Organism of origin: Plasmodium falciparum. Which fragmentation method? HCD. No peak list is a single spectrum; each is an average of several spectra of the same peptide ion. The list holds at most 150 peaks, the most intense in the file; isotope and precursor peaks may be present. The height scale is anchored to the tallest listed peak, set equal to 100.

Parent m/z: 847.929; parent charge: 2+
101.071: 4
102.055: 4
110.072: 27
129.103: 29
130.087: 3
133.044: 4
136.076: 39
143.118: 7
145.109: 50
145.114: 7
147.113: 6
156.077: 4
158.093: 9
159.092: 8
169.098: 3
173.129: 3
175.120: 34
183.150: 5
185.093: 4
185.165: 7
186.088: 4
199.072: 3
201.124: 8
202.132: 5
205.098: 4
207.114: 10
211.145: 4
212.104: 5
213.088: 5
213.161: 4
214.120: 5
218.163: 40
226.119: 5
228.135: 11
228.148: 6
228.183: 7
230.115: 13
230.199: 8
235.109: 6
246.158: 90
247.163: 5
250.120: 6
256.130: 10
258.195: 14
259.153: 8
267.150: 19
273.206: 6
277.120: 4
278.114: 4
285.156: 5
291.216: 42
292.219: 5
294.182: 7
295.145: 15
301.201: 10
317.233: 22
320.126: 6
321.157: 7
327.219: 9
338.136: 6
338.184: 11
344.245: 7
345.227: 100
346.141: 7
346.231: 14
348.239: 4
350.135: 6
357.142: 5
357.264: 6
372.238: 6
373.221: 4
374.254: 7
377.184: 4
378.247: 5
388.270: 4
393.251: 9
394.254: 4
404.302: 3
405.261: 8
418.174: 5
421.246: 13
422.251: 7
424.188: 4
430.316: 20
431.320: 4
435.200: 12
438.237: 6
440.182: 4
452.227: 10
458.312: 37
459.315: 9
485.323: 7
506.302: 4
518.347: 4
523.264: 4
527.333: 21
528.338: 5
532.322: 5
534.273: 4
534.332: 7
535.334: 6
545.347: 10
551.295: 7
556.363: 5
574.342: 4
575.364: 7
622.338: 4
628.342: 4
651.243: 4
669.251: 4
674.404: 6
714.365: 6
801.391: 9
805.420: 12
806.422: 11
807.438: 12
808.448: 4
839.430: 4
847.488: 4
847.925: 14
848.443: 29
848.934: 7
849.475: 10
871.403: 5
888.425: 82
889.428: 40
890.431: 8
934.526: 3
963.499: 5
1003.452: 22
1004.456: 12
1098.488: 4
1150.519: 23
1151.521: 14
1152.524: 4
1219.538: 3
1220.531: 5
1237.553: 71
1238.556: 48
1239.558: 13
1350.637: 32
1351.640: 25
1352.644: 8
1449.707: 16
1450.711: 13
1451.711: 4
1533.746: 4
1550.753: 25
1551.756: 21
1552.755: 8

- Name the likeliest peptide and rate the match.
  {"[iTRAQ4plex]-TVISFDSSYVNYR": "99%"}

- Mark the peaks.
  136.076 [immonium Y], 145.109 [tag ion], 158.093 [y1-17], 173.129 [internal-IS-28], 175.120 [y1], 185.165 [internal-VI-28], 201.124 [internal-IS], 207.114 [internal-SF-28], 213.161 [internal-VI], 214.120 [internal-VN], 218.163 [a1], 235.109 [internal-SF], 246.158 [b1], 247.163 [b1 iso1], 250.120 [internal-NY-28], 278.114 [internal-NY], 317.233 [a2], 320.126 [internal-SSY-18], 321.157 [y2-17], 327.219 [b2-18], 338.136 [internal-SSY], 338.184 [y2], 345.227 [b2], 346.231 [b2 iso1], 350.135 [internal-SFD], 377.184 [internal-YVN], 430.316 [a3], 431.320 [a3 iso1], 435.200 [y3-17], 452.227 [y3], 458.312 [b3], 459.315 [b3 iso1], 527.333 [b4-18], 528.338 [b4-18 iso1], 534.273 [y4-17], 545.347 [b4], 551.295 [y4], 674.404 [b5-18], 714.365 [y5], 801.391 [y6], 807.438 [b6], 808.448 [b6 iso1], 847.925 [precursor^2], 871.403 [y7-17], 888.425 [y7], 889.428 [y7 iso1], 890.431 [y7 iso2], 963.499 [b8-18], 1003.452 [y8], 1004.456 [y8 iso1], 1150.519 [y9], 1151.521 [y9 iso1], 1152.524 [y9 iso2], 1219.538 [y10-18], 1220.531 [y10-17], 1237.553 [y10], 1238.556 [y10 iso1], 1239.558 [y10 iso2], 1350.637 [y11], 1351.640 [y11 iso1], 1352.644 [y11 iso2], 1449.707 [y12], 1450.711 [y12 iso1], 1451.711 [y12 iso2]